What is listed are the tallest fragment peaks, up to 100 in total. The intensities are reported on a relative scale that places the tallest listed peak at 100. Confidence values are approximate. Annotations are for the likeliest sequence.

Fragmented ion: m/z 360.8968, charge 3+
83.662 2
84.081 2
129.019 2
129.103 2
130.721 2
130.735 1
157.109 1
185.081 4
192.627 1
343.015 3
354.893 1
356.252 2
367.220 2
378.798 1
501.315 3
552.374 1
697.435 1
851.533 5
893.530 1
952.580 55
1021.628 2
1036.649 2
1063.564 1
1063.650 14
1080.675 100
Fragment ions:
84.081,imm. K-NH3
129.103,y1-H2O
157.109,b2(2+)
192.627,b3(2+)
354.893,p-H2O(3+)
356.252,a3
367.220,b3-NH3
501.315,y4
697.435,y6
1080.675,p
ID: RRAPVPRTK - 90%
Modified residues: none
Chemical formula: C46H85N19O11
Precursor error: +0.9 ppm
Share of listed intensity explained: 55%
Residues the ladder does not order: P4-V5, P6-K9

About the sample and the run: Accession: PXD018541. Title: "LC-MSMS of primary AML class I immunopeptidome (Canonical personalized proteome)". The sample is from Homo sapiens. Recorded for this sample: material: xenograft tumor from NSG mouse; clinical group: acute myeloid leukemia; extract: MHC class I peptides. No enzymatic digestion preceded the measurement of these peptides. These spectra were measured on Q Exactive HF.